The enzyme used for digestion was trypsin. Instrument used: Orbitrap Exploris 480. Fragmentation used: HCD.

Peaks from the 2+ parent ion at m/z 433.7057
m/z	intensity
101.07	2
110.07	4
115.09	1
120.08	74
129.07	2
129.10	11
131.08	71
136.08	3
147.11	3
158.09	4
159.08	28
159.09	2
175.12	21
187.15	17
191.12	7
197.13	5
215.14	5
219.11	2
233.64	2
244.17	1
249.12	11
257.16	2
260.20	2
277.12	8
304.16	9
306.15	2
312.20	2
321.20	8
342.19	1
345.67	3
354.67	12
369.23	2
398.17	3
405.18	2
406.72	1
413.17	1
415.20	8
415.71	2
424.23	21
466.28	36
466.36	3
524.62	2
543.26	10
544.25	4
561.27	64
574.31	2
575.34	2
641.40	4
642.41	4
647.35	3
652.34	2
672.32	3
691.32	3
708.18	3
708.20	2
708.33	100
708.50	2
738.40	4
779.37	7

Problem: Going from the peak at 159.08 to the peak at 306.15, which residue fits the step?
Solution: Gap: 147.07 | Match: phenylalanine (F) | Residue mass: 147.07

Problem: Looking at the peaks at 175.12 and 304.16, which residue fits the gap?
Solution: The interval measures 129.04 and matches glutamate (E), residue mass 129.04.

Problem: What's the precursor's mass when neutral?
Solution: Result 865.397 Da; calc: (m/z − 1.00728) × 2.

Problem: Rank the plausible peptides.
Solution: SAFEQER (good, 95%)

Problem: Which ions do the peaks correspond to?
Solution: 175.12: y1 | 304.16: y2 | 561.27: y4 | 708.33: y5 | 354.67: y5^2 | 779.37: y6 | 159.08: b2 | 306.15: b3 | 158.09: y1-17 | 415.20: y3-17 | 543.26: y4-18 | 691.32: y5-17 | 345.67: y5-18^2 | 131.08: a2 | 191.12: int. AF-28 | 219.11: int. AF | 249.12: int. FE-28 | 277.12: int. FE | 405.18: int. FEQ | 101.07: imm(Q) | 120.08: imm(F)

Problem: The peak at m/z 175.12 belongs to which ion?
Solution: The peak at m/z 175.12 comes from y1, that is, the last residue (R), charge 1+.

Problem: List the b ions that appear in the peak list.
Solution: b2 and b3.

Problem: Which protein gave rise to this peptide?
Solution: Heat-inducible transcription repressor HrcA (hrcA, A0A4P6HJ00, Solidesulfovibrio carbinolicus), residues 222 to 228.